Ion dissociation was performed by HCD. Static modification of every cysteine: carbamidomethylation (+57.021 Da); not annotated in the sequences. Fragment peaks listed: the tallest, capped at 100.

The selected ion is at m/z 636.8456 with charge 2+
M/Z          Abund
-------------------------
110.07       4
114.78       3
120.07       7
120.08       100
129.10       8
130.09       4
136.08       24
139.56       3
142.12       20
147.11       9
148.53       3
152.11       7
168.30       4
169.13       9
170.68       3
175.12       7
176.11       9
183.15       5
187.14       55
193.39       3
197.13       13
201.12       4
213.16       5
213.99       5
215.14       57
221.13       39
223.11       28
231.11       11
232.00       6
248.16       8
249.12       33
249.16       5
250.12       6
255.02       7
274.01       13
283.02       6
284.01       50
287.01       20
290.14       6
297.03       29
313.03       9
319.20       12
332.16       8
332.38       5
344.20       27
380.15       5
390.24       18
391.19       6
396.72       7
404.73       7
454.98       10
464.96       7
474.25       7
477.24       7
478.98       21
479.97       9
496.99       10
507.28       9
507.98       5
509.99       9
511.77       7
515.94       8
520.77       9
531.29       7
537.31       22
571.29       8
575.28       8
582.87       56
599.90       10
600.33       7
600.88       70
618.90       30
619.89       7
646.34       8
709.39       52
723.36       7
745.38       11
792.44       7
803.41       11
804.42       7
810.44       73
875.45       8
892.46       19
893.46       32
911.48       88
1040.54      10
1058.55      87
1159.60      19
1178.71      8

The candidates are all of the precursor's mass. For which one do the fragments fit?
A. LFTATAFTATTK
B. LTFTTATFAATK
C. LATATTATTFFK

Answer: B (LTFTTATFAATK).

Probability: 99%
Peak identities: 147.11: y1, 248.16: y2, 319.20: y3, 390.24: y4, 537.31: y5, 709.39: y7, 810.44: y8, 911.48: y9, 1058.55: y10, 1159.60: y11, 215.14: b2, 129.10: y1-H2O, 130.09: y1-NH3, 792.44: y8-H2O, 396.72: y8-H2O 2+, 1040.54: y10-H2O, 520.77: y10-H2O 2+, 571.29: y11-H2O 2+, 197.13: b2-H2O, 344.20: b3-H2O, 187.14: a2, 221.13: int. TF-CO, 231.11: int. TF-H2O, 249.12: int. TF, 120.08: imm F